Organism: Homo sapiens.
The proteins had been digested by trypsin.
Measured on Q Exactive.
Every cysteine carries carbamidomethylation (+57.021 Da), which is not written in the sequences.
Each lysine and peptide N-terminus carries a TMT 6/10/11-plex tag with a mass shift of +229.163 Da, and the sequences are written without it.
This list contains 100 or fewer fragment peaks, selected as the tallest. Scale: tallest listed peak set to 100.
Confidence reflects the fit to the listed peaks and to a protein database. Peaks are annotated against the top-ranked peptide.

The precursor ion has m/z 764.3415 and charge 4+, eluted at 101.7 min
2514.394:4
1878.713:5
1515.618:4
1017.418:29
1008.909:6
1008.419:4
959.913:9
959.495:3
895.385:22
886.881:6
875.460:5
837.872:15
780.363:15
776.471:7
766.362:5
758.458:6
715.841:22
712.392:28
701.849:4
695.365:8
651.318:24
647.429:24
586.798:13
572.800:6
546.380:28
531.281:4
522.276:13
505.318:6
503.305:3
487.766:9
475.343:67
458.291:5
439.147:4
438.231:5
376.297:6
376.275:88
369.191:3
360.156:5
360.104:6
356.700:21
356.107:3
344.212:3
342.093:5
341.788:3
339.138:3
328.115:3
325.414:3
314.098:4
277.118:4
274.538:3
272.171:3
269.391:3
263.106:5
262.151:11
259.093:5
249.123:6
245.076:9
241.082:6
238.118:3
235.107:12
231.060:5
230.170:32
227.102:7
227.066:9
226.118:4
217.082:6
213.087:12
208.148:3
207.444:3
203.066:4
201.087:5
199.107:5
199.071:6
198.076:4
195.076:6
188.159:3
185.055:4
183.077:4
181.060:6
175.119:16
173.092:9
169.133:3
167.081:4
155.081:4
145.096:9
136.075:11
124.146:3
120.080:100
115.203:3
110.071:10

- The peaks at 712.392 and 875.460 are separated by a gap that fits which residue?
  Peak-to-peak difference 163.068; matches tyrosine (Y), residue mass 163.063.

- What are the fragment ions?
  376.275 (y1), 475.343 (y2), 546.380 (y3), 647.429 (y4), 776.471 (y5), 344.212 (b1), 712.392 (b4), 356.700 (b4^2), 875.460 (b5), 438.231 (b5^2), 487.766 (b6^2), 758.458 (y5-H2O), 695.365 (b4-NH3), 522.276 (b7-H3PO4^2), 586.798 (b8-H3PO4^2), 651.318 (b9-H3PO4^2), 715.841 (b10-H3PO4^2), 780.363 (b11-H3PO4^2), 837.872 (b12-H3PO4^2), 895.385 (b13-H3PO4^2), 959.913 (b14-H3PO4^2), 1017.418 (b15-H3PO4^2), 145.096 (internal TA-CO), 155.081 (internal TA-H2O), 173.092 (internal TA), 203.066 (internal DD-CO), 213.087 (internal PD), 217.082 (internal ED-CO), 227.066 (internal ED-H2O), 231.060 (internal DD), 241.082 (internal EE-H2O), 245.076 (internal ED), 249.123 (internal FE-CO), 259.093 (internal EE), 277.118 (internal FE), 342.093 (internal EDD-H2O), 360.104 (internal EDD), 120.080 (immonium F), 136.075 (immonium Y), 230.170 (whole tag)

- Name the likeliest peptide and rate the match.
  NRPDYVS[Phospho]EEEEDDEDFETAVK
P(correct): 99%
Alternatives: none